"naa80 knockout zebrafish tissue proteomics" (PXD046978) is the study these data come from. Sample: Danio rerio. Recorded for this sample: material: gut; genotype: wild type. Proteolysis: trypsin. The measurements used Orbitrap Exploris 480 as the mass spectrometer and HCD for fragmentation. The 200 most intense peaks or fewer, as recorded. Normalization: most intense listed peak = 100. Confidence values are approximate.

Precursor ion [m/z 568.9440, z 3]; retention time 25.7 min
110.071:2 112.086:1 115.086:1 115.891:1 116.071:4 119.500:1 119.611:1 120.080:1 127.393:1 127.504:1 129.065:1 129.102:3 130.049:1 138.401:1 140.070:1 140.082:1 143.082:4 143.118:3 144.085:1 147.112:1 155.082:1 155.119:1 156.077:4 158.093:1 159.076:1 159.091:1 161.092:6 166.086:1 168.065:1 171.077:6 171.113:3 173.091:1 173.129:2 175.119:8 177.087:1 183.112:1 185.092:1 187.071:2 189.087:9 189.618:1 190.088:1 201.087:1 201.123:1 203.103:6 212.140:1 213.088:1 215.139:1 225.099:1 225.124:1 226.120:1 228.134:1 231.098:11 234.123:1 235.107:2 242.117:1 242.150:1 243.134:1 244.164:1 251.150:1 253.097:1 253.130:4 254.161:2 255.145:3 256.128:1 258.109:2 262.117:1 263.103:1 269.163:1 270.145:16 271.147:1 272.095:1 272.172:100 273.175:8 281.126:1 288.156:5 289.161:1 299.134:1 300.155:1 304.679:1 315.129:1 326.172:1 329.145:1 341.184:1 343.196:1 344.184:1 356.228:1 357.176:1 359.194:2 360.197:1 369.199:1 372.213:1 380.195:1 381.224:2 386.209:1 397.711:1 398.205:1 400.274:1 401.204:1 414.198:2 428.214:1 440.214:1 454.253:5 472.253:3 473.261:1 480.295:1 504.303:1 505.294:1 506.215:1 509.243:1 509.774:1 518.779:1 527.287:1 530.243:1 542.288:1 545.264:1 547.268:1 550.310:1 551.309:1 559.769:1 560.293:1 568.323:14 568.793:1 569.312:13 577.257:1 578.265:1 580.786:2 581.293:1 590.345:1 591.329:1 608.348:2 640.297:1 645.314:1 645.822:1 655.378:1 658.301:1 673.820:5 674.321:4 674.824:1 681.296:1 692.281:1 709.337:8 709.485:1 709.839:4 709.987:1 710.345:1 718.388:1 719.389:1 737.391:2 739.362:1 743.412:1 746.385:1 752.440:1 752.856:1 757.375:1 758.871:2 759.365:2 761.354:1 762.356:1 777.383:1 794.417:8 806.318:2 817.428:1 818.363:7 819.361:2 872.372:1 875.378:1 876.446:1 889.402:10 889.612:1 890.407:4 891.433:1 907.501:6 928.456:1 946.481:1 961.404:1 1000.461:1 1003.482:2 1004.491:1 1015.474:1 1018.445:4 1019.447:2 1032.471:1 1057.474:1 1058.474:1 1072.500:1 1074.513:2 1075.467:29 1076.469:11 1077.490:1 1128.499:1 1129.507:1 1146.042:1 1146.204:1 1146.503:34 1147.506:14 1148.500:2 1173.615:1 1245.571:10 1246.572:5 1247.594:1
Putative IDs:
- STVAGEAGSSDTVRDPR (prob. 0.90)
Mods: none
Elemental formula: C67H113N23O29
Theoretical neutral mass: 1703.8075 Da
Explained intensity: 43%
Bonds covered: 8 of 16
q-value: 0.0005
Protein match: Catalase (cat, A0A8M1PAV5)
Observed mass: 1703.810 Da
Peptide ends: one end was not made by the enzyme
Matched peaks: 112.086 (imm(R-NH3)) | 129.065 (internal AG) | 143.118 (internal VA-CO) | 158.093 (y1-NH3) | 159.076 (internal GE-CO) | 161.092 (a2) | 171.077 (b2-H2O) | 171.113 (internal VA) | 173.091 (internal EA-CO) | 173.129 (internal TV-CO) | 175.119 (y1) | 183.112 (internal TV-H2O) | 185.092 (internal DP-CO) | 187.071 (internal GE) | 189.087 (b2) | 190.088 (b2 13C) | 201.087 (internal EA) | 201.123 (internal TV) | 213.088 (internal DP) | 228.134 (internal VAG) | 254.161 (y2-H2O) | 255.145 (y2-NH3) | 258.109 (internal AGE) | 270.145 (b3-H2O) | 271.147 (b3-H2O 13C) | 272.172 (y2) | 273.175 (y2 13C) | 288.156 (b3) | 289.161 (b3 13C) | 315.129 (internal GEAG) | 329.145 (internal AGEA) | 341.184 (b4-H2O) | 357.176 (internal VAGE) | 359.194 (b4) | 360.197 (b4 13C) | 372.213 (y6++) | 398.205 (b5-H2O) | 472.253 (internal DTVR) | 473.261 (internal DTVR 13C) | 580.786 (y11++) | 581.293 (y11++ 13C) | 645.314 (y12++) | 645.822 (y12++ 13C) | 673.820 (y13++) | 674.321 (y13++ 13C) | 674.824 (y13++ 13C2) | 709.337 (y14++) | 709.839 (y14++ 13C) | 710.345 (y14++ 13C2) | 743.412 (y6) | 758.871 (y15++) | 928.456 (y8-NH3) | 1015.474 (y9-NH3) | 1072.500 (y10-NH3)